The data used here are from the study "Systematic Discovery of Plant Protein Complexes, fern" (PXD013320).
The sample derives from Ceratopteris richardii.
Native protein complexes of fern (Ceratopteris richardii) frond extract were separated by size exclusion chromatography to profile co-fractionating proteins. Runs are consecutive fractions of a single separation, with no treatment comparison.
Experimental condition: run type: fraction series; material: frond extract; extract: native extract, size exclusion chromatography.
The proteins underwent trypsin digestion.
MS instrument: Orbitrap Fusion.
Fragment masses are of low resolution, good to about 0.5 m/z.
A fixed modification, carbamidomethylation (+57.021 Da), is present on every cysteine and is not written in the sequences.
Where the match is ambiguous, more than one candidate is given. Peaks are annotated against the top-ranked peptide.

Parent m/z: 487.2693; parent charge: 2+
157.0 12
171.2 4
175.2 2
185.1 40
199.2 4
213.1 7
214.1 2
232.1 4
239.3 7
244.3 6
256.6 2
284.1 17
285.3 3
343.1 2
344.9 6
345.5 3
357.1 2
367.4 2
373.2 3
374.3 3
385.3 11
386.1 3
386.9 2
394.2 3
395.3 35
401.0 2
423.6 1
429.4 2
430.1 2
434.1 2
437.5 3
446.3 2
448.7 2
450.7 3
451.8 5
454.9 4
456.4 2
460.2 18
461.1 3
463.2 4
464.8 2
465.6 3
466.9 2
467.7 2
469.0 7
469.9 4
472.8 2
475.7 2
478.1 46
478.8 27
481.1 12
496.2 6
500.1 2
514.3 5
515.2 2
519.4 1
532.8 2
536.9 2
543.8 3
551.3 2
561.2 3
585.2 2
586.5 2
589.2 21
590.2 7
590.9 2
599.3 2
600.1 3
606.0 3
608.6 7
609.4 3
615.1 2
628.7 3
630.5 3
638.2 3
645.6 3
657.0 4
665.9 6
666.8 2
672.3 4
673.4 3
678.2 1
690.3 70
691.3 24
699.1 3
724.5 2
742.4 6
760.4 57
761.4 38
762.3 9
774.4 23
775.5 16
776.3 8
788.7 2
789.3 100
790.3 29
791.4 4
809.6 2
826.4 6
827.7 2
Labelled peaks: y2 232.1; y4 460.2; y5 589.2; y6 690.3; y7 789.3; y7²⁺ 395.3; b2 185.1; b3 284.1; b4 385.3; b5 514.3; b7 742.4; y6-H2O 672.3; b5-H2O 496.2; a2 or y1-H2O 157.0; prec-H2O²⁺ 478.1; b4 isotope 386.1; y4 isotope 461.1; y5 isotope 590.2; y6 isotope 691.3; y7 isotope 790.3
ID: AIVTEDIGR
ID confidence: 99%
Molecular formula: C41H72N12O15; Backbone bonds with an ion: 5 of 8; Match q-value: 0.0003; Protein: Alpha-MPP (KP509_14G086800, A0A8T2TBP3); Taxon: Ceratopteris richardii; Measured neutral mass: 972.524 Da